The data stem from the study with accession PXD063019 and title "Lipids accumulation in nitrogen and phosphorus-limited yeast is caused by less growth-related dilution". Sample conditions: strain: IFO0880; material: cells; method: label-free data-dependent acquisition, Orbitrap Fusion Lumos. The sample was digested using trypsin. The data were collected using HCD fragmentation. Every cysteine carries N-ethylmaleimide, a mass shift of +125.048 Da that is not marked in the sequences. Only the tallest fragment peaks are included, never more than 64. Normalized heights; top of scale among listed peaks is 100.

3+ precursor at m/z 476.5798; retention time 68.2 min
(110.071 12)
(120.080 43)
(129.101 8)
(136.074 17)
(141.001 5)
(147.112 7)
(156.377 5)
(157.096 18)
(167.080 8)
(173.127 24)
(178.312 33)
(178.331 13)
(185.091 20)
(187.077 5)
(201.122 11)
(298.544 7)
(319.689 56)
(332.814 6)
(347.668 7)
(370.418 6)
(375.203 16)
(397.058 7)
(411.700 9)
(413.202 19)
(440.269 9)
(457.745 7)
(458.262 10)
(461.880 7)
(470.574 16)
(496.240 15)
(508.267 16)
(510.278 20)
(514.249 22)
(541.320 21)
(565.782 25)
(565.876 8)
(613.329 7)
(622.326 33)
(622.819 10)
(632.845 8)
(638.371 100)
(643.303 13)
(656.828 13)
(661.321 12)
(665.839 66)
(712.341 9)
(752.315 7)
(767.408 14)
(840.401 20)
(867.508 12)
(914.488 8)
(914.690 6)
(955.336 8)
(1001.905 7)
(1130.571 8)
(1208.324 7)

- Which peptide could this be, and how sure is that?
  PSIDTFEPTHRK
Posterior probability: 0.99
Competing matches: none in contention

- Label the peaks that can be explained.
  H immonium (110.071), F immonium (120.080), y1-H2O (129.101), y1 (147.112), a2 (157.096), b2-H2O (167.080), internal-SI-CO (173.127), b2 (185.091), internal-SI (201.122), y5++ (319.689), y6-H2O++ (375.203), b4 (413.202), y3 (440.269), y7++ (457.745), precursor-H2O+++ (470.574), b5-H2O (496.240), y8++ (508.267), b5 (514.249), y4 (541.320), y9++ (565.782), y10++ (622.326), y5 (638.371), b6-H2O (643.303), y11-H2O++ (656.828), b6 (661.321), y11++ (665.839), y6 (767.408), y7 (914.488), y9 (1130.571)

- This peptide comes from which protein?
  Protein kinase domain-containing protein (AAT19DRAFT_12710, A0A2T0AH23, Rhodotorula toruloides), residues 535 to 546; the same sequence is also encoded elsewhere (other genes: 2).

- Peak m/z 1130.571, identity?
  The peak at m/z 1130.571 is y9: the last 9 residues (DTFEPTHRK), charge 1+.